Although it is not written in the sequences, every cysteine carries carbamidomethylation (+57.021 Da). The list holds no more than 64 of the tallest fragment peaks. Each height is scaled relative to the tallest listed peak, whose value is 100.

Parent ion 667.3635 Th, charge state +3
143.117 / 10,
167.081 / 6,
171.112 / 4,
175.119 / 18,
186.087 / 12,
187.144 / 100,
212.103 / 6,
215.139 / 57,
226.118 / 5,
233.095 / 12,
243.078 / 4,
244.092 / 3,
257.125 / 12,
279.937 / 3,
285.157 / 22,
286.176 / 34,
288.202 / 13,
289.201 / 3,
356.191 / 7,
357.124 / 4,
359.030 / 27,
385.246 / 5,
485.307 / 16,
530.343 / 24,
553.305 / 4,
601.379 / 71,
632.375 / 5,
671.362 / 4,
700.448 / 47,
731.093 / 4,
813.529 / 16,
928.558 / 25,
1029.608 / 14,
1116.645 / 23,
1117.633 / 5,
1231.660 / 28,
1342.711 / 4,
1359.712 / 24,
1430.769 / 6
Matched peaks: 175.119 y1 +R, 288.202 y2 +L, 530.343 y3 +K[+114.0429], 601.379 y4 +A, 700.448 y5 +V, 813.529 y6 +L, 928.558 y7 +D, 1029.608 y8 +T, 1116.645 y9 +S, 1231.660 y10 +D, 1359.712 y11 +Q, 1430.769 y12 +A, 215.139 b2 +TL, 286.176 b3 +A, 385.246 b4 +V, 1342.711 y11-NH3, 671.362 y11-H2O^2, 553.305 b6-NH3, 187.144 a2, 143.117 int AV-CO, 171.112 int AV, 186.087 int NA, 244.092 int QD, 257.125 int NAA, 285.157 int AVN, 356.191 int AVNA
What it could be:
#1 TLAVNAAQDSTDLVAK[+114.0429]LR (99%)
Modified residues: a diglycine remnant of ubiquitin on K16 | Monoisotopic mass: 1999.0698 Da | Bond coverage: 15 of 17 | Protein: T-complex protein 1 subunit alpha (Tcp1, P11983) | Measured neutral mass: 1999.069 Da | Order not fixed by the main ion series: T1-L2, N5-A6

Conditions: The biological source of the sample is Mus musculus. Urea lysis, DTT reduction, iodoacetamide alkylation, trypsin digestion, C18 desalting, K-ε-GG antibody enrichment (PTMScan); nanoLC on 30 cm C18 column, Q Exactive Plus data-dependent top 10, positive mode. Enzymatic digestion was performed using trypsin. How were the ions fragmented? By HCD.